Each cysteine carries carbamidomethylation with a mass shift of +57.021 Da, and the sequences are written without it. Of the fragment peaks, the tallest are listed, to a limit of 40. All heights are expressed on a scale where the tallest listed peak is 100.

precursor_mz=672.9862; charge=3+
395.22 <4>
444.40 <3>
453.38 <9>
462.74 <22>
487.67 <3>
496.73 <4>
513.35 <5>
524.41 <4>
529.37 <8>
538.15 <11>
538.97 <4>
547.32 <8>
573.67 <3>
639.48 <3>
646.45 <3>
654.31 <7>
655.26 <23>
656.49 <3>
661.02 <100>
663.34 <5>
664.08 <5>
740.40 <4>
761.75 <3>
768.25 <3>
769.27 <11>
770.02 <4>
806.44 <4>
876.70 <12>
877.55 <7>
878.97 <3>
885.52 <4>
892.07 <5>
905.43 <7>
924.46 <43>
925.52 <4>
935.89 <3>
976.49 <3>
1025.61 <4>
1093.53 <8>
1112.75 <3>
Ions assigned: y7 740.40; y9 924.46; y9++ 462.74; y10 1025.61; y10++ 513.35; b6 646.45; b7 806.44; b8 905.43; b8++ 453.38; b9++ 496.73; b10 1093.53; b10++ 547.32; b12++ 639.48; b17++ 878.97; b10-H2O++ 538.15; y9 iso1 925.52
Putative IDs:
#1 FRGDGLCVSTPSGSTAYNK, 99%
Calculated monoisotopic mass: 2015.9371 Da; Precursor error: -0.2 ppm; Intensity explained: 38%; Bond coverage: 7 of 18; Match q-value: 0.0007; Protein: NAD kinase (nadK, A6QFL7); Neutral mass: 2015.937 Da; Order taken from the database: F1-L6, P11-S12, G13-Y17, N18-K19

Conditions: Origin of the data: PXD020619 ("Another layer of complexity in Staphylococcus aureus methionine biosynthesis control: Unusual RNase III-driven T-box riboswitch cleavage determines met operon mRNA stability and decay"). The biological source of the sample is Staphylococcus aureus subsp. aureus str. Newman. Conditions of this sample: strain: Newman; material: cells; medium: chemically defined medium without methionine; treatment: methionine addition after methionine deprivation; dose: 10 mM methionine. The protein sample was treated with trypsin for digestion. Fragments were measured at unit resolution, so match them within 0.5 m/z.